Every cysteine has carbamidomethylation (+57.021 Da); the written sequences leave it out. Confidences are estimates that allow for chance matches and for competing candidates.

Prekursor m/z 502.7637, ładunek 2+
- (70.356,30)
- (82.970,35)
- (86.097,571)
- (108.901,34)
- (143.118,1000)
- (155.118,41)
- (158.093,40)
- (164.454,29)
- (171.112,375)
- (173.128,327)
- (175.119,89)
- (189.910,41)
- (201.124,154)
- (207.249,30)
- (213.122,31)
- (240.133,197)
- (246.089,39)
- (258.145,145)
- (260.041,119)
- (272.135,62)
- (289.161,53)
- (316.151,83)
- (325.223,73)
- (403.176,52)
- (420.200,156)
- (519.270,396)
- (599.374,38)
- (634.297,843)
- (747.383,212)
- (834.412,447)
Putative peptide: GLSIDVMNR
Posterior probability: 0.99
Modified residues: none | Chemical formula: C41H73N13O14S | Precursor error: +0.8 ppm | Bonds covered: 7 of 8 | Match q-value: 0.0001 | Observed mass: 1003.513 Da
Interpreted peaks: 175.119 [y1], 289.161 [y2], 420.200 [y3], 519.270 [y4], 634.297 [y5], 747.383 [y6], 834.412 [y7], 171.112 [b2], 258.145 [b3], 158.093 [y1-NH3], 272.135 [y2-NH3], 403.176 [y3-NH3], 240.133 [b3-H2O], 143.118 [a2], 173.128 [internal-LS-CO], 201.124 [internal-LS], 246.089 [internal-MN], 316.151 [internal-SID], 86.097 [imm. L/I]

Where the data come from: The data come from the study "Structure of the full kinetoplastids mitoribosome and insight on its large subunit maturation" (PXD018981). Organisms in this study: Leishmania tarentolae and Trypanosoma cruzi cruzi. Protein cleavage by trypsin. MS used: Q Exactive.